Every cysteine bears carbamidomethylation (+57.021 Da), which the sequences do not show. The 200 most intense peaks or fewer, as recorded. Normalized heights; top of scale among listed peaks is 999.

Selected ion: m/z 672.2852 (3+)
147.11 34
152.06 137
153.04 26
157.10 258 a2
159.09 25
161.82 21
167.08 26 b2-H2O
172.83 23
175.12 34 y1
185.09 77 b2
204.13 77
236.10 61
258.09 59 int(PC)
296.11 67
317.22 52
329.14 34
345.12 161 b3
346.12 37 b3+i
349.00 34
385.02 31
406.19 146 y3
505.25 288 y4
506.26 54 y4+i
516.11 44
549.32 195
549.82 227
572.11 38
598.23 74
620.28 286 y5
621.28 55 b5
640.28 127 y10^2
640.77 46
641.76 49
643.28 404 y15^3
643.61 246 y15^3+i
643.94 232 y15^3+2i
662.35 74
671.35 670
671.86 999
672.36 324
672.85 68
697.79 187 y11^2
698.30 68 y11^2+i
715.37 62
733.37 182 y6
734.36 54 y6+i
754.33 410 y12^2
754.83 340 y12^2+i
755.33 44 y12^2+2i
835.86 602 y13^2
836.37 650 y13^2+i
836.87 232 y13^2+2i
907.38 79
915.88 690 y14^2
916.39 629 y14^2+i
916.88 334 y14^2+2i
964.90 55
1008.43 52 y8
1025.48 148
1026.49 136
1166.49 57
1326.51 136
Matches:
1. SPCYIDRDCDLDVACR 0.99
Formula: C80H127N25O30S3
Monoisotopic mass: 2013.8343 Da
Mass error: -0.3 ppm
Matched intensity: 63%
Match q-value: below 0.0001

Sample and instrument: Sample from Mus musculus. Conditions of this sample: strain: CT26; tumor type: colorectal cancer; extract: membrane-enriched fraction. Proteolysis was carried out with trypsin. MS instrument: Q Exactive | fragmentation: HCD.